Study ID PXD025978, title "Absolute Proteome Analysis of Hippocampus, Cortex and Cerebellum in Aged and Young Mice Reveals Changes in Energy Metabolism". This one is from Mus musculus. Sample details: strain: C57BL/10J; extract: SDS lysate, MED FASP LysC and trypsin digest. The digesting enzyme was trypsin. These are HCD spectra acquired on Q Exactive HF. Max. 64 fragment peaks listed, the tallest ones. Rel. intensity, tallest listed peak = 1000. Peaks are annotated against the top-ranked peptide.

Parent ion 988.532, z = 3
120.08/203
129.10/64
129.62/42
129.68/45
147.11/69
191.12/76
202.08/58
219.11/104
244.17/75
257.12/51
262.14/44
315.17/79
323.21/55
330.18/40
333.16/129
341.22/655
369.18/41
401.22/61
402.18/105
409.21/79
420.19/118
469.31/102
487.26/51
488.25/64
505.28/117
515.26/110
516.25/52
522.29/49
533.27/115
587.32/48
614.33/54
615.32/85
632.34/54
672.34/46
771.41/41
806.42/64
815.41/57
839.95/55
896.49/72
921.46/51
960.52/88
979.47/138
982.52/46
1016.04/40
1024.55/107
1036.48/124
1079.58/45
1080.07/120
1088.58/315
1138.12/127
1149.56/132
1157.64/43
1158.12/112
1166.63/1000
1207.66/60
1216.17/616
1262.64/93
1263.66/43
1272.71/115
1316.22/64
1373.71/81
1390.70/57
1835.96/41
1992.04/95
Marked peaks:
ion	m/z
y_1	147.11
y_2	244.17
y_3	341.22
y_4	469.31
y_14(2+)	839.95
y_15(2+)	896.49
y_16(2+)	960.52
y_17(2+)	1024.55
y_18(2+)	1088.58
y_19(2+)	1138.12
y_20(2+)	1166.63
y_21(2+)	1216.17
y_22(2+)	1272.71
y_23(2+)	1316.22
b_2	219.11
b_3	333.16
b_4	420.19
b_5	533.27
b_6	632.34
y_1-H2O	129.10
y_3-H2O	323.21
y_17-NH3(2+)	1016.04
y_18-H2O(2+)	1079.58
y_18-NH3(2+)	1080.07
y_20-NH3(2+)	1158.12
y_21-NH3(2+)	1207.66
b_4-H2O	402.18
b_5-H2O	515.26
b_6-H2O	614.33
b_6-NH3	615.32
b_7-NH3	672.34
b_8-NH3	771.41
a_2	191.12
a_5	505.28
prec-H2O(3+)	982.52
int(NS)	202.08
int(QQ)	257.12
int(NSL)	315.17
immonium F	120.08
Best match: FANSLVGVQQQLQAFNTYRTVEKPPK
Confidence in the match: firm
Monoisotopic mass: 2962.5665 Da; Explained intensity: 77%; From protein: Spectrin beta chain, non-erythrocytic 1 (Sptbn1, Q62261); Protein positions: 330-355; Organism: Mus musculus